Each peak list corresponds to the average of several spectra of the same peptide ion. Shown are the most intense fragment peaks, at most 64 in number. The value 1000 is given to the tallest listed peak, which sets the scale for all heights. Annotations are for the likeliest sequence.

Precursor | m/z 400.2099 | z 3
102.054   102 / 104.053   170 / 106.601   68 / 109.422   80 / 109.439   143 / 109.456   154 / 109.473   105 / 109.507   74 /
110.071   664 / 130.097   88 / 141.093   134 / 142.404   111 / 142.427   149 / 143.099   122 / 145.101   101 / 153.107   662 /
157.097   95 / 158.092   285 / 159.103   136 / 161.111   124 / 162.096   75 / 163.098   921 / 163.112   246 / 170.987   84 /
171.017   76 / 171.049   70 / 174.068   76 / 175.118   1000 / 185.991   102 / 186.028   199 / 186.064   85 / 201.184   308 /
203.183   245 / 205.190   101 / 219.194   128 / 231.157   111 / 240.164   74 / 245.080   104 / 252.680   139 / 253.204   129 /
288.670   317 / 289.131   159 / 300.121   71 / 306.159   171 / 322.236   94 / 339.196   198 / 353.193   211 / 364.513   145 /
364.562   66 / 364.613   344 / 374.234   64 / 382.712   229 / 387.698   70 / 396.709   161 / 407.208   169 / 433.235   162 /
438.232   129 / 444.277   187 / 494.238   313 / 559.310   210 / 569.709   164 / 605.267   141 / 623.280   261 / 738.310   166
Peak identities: 175.118 -> y1 | 288.670 -> b2 2+ | 494.238 -> y4 | 158.092 -> y1-NH3 | 623.280 -> y5 | 353.193 -> b3 2+ | 559.310 -> b2-NH3 | 306.159 -> y2 | 104.053 -> imm(M) | 407.208 -> y3 | 738.310 -> y6 | 396.709 -> b4 2+ | 289.131 -> y2-NH3 | 605.267 -> y5-H2O | 438.232 -> b5-H2O 2+ | 231.157 -> b1 2+ | 102.054 -> imm(E) | 387.698 -> b4-H2O 2+
First choice: [+304.2054]-RDESTMR (high, 99%)
Formula: C40[13C]7H83N16[15N]O17S | Theoretical neutral mass: 1197.6079 Da | Intensity explained: 34% | Protein: EP1-like glycoprotein 2 (At1g78830, Q9ZVA2) | Location: 86-92 | Species: Arabidopsis thaliana

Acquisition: The sample is from Arabidopsis thaliana. Peptides were fragmented with HCD.